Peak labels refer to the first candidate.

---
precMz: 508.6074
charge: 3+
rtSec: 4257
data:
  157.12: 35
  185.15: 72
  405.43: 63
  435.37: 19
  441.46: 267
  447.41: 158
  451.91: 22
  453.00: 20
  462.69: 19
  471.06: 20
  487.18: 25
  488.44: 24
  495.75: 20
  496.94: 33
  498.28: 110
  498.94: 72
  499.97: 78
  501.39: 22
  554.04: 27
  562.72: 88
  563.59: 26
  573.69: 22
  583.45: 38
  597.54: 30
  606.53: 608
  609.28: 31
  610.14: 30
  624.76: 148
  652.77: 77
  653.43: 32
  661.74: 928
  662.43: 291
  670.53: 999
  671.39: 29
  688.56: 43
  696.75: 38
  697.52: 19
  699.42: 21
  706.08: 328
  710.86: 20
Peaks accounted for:
mz,ion
405.43,y7^2
498.28,y9^2 +AD
562.72,y10^2 +E
606.53,y11^2 +S
670.53,y12^2 +Q
447.41,y12^3
706.08,y13^2 +A
185.15,b2 +LA
441.46,y12-H2O^3
Likeliest peptide: LAQSEADILHEAVK
Confidence: 99%
Elemental formula: C66H110N18O23
Theoretical neutral mass: 1522.7991 Da
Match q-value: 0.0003
Neutral mass: 1522.800 Da
Order taken from the database: A6-D7, I8-K14

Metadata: The sample was prepared from Lathyrus oleraceus. Proteolytic enzyme: trypsin. The spectra come from LTQ Orbitrap, and fragmentation was by CID. Fragments were measured at unit resolution, so match them within 0.5 m/z.